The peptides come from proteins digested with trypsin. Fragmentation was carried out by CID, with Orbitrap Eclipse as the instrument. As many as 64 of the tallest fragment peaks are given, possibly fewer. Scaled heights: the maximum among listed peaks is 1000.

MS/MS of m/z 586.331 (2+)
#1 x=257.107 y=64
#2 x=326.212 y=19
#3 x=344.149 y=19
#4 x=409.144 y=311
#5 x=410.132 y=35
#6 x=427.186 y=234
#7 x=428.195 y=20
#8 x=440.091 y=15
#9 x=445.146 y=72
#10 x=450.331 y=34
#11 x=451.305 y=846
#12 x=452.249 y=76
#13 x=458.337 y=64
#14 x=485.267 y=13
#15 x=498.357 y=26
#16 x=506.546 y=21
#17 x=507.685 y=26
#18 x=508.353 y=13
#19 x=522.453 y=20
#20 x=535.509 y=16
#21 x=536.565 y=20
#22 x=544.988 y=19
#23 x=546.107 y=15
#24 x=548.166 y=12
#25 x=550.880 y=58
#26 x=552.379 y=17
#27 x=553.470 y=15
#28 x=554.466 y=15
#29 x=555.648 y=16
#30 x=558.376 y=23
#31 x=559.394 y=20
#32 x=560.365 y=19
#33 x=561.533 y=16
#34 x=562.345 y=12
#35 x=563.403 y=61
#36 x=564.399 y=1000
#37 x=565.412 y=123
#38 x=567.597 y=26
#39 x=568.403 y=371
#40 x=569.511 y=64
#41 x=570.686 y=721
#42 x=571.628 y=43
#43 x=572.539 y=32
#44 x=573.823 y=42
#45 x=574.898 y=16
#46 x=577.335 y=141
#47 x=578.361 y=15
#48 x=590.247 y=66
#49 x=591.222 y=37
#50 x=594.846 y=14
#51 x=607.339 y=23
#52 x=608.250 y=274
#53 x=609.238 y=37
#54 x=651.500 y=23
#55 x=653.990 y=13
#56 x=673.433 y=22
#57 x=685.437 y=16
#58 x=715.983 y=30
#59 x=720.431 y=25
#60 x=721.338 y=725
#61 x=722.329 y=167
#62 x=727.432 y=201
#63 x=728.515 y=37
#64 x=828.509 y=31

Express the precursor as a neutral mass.
Evaluating 2 × (m/z − 1.00728) gives 1170.647 Da.

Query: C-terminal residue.
K = lysine.

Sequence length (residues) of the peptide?
Number of residues: 7.

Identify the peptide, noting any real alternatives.
LDDTYIK[TMTpro] [95%]

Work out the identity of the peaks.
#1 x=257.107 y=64 unknown
#2 x=326.212 y=19 unknown
#3 x=344.149 y=19 b(3)
#4 x=409.144 y=311 unknown
#5 x=410.132 y=35 unknown
#6 x=427.186 y=234 b(4)-18
#7 x=428.195 y=20 b(4)-18 M+1
#8 x=440.091 y=15 unknown
#9 x=445.146 y=72 unknown
#10 x=450.331 y=34 unknown
#11 x=451.305 y=846 unknown
#12 x=452.249 y=76 unknown
#13 x=458.337 y=64 unknown
#14 x=485.267 y=13 unknown
#15 x=498.357 y=26 unknown
#16 x=506.546 y=21 unknown
#17 x=507.685 y=26 unknown
#18 x=508.353 y=13 unknown
#19 x=522.453 y=20 unknown
#20 x=535.509 y=16 unknown
#21 x=536.565 y=20 unknown
#22 x=544.988 y=19 unknown
#23 x=546.107 y=15 unknown
#24 x=548.166 y=12 unknown
#25 x=550.880 y=58 unknown
#26 x=552.379 y=17 unknown
#27 x=553.470 y=15 unknown
#28 x=554.466 y=15 unknown
#29 x=555.648 y=16 unknown
#30 x=558.376 y=23 unknown
#31 x=559.394 y=20 unknown
#32 x=560.365 y=19 unknown
#33 x=561.533 y=16 unknown
#34 x=562.345 y=12 unknown
#35 x=563.403 y=61 unknown
#36 x=564.399 y=1000 y(2)
#37 x=565.412 y=123 y(2) M+1
#38 x=567.597 y=26 unknown
#39 x=568.403 y=371 unknown
#40 x=569.511 y=64 unknown
#41 x=570.686 y=721 unknown
#42 x=571.628 y=43 unknown
#43 x=572.539 y=32 unknown
#44 x=573.823 y=42 unknown
#45 x=574.898 y=16 unknown
#46 x=577.335 y=141 unknown
#47 x=578.361 y=15 unknown
#48 x=590.247 y=66 b(5)-18
#49 x=591.222 y=37 unknown
#50 x=594.846 y=14 unknown
#51 x=607.339 y=23 unknown
#52 x=608.250 y=274 b(5)
#53 x=609.238 y=37 unknown
#54 x=651.500 y=23 unknown
#55 x=653.990 y=13 unknown
#56 x=673.433 y=22 unknown
#57 x=685.437 y=16 unknown
#58 x=715.983 y=30 unknown
#59 x=720.431 y=25 unknown
#60 x=721.338 y=725 b(6)
#61 x=722.329 y=167 b(6) M+1
#62 x=727.432 y=201 unknown
#63 x=728.515 y=37 unknown
#64 x=828.509 y=31 y(4)